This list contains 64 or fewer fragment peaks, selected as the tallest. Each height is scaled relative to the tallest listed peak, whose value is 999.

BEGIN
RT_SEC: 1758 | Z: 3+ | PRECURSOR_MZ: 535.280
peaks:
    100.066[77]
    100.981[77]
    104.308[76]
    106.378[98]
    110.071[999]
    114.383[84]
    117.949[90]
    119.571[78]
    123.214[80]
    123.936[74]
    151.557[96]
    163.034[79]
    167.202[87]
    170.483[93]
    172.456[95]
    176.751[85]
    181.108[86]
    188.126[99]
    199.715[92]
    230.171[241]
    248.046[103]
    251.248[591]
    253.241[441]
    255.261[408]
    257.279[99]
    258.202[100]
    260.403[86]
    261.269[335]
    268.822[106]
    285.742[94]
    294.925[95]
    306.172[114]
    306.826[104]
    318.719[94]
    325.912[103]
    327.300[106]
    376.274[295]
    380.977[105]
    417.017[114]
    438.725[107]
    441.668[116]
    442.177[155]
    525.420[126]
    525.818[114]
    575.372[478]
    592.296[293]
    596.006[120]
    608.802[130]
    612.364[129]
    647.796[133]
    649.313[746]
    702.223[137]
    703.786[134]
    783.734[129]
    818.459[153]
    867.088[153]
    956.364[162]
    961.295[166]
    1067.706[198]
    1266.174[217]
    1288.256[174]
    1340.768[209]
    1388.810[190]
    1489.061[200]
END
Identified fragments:
376.274 y1+
575.372 y3+
818.459 y5+
592.296 b4+
649.313 b5+
110.071 H immonium
230.171 tag ion
Putative peptide: (tmt)-SSGMGHDQAQK(tmt)
Probability: 95%
Not ruled out: none in contention
Mods: a TMT 6/10/11-plex tag on the N-terminus and a TMT 6/10/11-plex tag on K11
Monoisotopic mass: 1602.8190 Da
Matched intensity: 29%
Bond coverage: 5 of 10
Measured neutral mass: 1602.818 Da
Order not shown by the fragments: S1-M4, D7-Q8, A9-Q10

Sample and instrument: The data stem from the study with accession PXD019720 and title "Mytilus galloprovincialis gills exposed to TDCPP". Derived from Mytilus galloprovincialis. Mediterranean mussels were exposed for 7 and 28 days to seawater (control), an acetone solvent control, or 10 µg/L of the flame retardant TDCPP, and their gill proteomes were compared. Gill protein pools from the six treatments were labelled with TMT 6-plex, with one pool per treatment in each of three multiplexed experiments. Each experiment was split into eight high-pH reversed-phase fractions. Sample details: run type: fraction series; material: gills; mixed conditions: control, solvent control (acetone) and TDCPP 10 µg/L at 7 and 28 days; extract: high pH reversed-phase peptide fraction; fraction: fraction 6. Digestion enzyme: trypsin. Acquired on LTQ Orbitrap Elite.